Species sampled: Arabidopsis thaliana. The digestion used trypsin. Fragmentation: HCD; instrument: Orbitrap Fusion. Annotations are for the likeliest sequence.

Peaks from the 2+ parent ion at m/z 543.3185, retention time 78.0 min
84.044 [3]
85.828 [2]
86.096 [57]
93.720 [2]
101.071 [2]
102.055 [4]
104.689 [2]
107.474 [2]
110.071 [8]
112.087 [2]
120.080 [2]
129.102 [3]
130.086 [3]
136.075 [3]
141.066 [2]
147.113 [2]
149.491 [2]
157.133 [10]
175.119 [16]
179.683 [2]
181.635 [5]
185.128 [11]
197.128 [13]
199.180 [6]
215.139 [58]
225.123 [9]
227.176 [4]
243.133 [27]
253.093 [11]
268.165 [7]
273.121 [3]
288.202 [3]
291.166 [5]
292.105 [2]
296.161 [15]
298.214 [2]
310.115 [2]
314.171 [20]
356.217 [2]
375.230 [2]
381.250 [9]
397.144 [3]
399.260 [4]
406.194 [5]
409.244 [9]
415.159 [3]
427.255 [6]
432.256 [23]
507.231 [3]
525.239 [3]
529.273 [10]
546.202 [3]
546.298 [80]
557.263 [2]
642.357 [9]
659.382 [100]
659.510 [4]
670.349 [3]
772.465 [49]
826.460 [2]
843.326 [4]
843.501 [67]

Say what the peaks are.
m/z 659.382: y6
m/z 546.298: y5
m/z 843.501: y8
m/z 215.139: a2
m/z 86.096: immonium L/I
m/z 772.465: y7
m/z 243.133: b2
m/z 432.256: y4
m/z 314.171: b3
m/z 175.119: y1
m/z 296.161: b3-H2O
m/z 185.128: LA internal
m/z 157.133: LA-CO internal
m/z 529.273: y5-NH3
m/z 642.357: y6-NH3
m/z 225.123: b2-H2O
m/z 409.244: b4-H2O
m/z 427.255: b4
m/z 199.180: LL-CO internal
m/z 102.055: a1
m/z 399.260: a4
m/z 227.176: LL internal
m/z 84.044: immonium E-H2O
m/z 288.202: y2
m/z 298.214: LAL internal
m/z 112.087: immonium R-NH3
m/z 375.230: y3

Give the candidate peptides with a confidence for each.
1. ELALLNGSLR - confident, 99%